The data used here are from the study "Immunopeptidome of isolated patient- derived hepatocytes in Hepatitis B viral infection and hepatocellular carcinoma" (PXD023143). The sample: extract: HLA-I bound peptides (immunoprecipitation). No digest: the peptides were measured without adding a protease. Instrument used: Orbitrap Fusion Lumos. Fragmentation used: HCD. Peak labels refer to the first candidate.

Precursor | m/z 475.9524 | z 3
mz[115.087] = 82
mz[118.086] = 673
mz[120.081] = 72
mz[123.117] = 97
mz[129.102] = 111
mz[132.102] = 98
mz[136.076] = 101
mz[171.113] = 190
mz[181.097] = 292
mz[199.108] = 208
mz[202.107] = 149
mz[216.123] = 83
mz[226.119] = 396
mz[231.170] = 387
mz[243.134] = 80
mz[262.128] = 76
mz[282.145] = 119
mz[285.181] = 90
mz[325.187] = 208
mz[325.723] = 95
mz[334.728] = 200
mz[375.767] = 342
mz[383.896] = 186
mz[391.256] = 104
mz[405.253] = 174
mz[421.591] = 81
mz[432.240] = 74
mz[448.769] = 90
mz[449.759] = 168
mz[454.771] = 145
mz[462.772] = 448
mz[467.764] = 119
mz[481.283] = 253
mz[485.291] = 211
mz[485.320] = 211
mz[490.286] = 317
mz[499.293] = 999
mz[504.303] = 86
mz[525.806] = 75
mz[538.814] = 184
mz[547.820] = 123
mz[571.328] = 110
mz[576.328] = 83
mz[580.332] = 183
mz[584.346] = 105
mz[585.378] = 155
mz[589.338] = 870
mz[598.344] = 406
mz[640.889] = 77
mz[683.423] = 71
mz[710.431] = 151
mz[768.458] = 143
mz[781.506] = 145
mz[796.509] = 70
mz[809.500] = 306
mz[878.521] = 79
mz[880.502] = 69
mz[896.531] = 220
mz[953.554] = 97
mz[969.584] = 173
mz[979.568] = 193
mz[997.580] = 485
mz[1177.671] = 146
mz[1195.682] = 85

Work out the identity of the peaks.
y1 +V = 118.09; y2 +L = 231.17; b4 = 485.32; b6 +PQ = 710.43; b7 +V = 809.50; b7^2 = 405.25; b8 +S = 896.53; b8^2 = 448.77; b9 +T = 997.58; b9^2 = 499.29; b10^2 +P = 547.82; b11 +T = 1195.68; b11^2 = 598.34; b8-18 = 878.52; b9-18 = 979.57; b9-18^2 = 490.29; b10-18^2 = 538.81; b11-18 = 1177.67; b11-18^2 = 589.34; a7 = 781.51; a9 = 969.58; internal TP-28 = 171.11; internal TP-18 = 181.10; internal TP = 199.11; internal PQ = 226.12; internal VPQ = 325.19

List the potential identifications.
TRKVPQVSTPTLV
How sure: 99%

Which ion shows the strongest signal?
The signal at m/z 499.293 corresponds to b9^2, namely the first 9 residues (TRKVPQVST), charge 2+.

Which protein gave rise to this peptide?
Albumin (ALB, P02769, Bos taurus), residues 435 to 447.

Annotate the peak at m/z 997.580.
At m/z 997.580: b9, corresponding to the first 9 residues (TRKVPQVST), charge 1+.